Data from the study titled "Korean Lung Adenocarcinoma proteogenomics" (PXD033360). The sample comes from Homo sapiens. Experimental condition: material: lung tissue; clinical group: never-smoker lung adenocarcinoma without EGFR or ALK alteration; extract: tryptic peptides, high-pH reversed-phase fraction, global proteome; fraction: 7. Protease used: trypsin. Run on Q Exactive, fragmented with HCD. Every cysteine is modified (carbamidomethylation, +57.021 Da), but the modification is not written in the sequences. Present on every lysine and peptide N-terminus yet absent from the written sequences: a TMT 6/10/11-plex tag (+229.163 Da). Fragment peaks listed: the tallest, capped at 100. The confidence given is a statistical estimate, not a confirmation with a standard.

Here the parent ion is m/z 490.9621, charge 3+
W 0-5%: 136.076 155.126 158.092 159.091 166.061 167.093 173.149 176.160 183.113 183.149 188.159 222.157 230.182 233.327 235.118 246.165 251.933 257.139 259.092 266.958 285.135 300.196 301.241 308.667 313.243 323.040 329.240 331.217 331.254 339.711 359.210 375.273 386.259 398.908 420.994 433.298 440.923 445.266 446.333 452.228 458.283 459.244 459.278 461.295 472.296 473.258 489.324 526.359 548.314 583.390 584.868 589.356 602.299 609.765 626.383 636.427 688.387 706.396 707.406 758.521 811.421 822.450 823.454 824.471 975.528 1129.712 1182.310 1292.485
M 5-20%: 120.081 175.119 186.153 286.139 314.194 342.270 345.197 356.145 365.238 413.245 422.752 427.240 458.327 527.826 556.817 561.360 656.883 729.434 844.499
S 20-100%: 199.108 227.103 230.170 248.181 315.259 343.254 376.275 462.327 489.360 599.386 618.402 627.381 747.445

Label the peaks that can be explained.
immonium F at 120.08 | internal-PE-CO at 199.11 | internal-PE at 227.10 | tag ion at 230.17 | internal-HP at 235.12 | internal-FH-CO at 257.14 | internal-EE at 259.09 | internal-FH at 285.14 | b3++ at 314.19 | a1+ at 315.26 | b1+ at 343.25 | internal-PEE at 356.15 | y1+ at 376.28 | y5++ at 422.75 | b5++ at 427.24 | a2+ at 462.33 | y2+ at 489.36 | a3+ at 599.39 | y3+ at 618.40 | b3+ at 627.38 | y4-H2O+ at 729.43 | y4+ at 747.45 | y5+ at 844.50

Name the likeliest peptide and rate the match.
LFHPEELK (confident)